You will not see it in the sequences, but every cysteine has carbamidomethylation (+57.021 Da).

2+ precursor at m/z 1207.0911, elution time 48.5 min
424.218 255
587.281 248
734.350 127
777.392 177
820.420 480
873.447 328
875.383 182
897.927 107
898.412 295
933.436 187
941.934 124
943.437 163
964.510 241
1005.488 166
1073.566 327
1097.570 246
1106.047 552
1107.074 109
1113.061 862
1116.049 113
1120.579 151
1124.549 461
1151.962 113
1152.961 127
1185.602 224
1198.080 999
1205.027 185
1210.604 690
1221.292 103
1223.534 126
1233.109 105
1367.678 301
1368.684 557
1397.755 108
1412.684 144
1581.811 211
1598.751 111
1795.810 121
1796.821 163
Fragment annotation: y3 424.218, y4 587.281, y5 734.350, y7 933.436, b10 964.510, precursor-H2O(2+) 1198.080
Candidate: AIISTGVGQHQMWAAQFYNYK (0.90)
Modified residues: none | Elemental formula: C111H161N29O30S | Precursor mass error: -0.3 ppm | Share of listed intensity explained: 20% | Neutral mass: 2412.168 Da | Residues whose order the peaks leave open: A1-H10, Q11-A14, A15-Q16, N19-K21

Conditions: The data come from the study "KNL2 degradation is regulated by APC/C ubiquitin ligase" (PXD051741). The analysed material came from Arabidopsis thaliana. Conditions of this sample: extract: IgG bead affinity purification, in-gel tryptic digest. Digest: trypsin. Which instrument? maXis.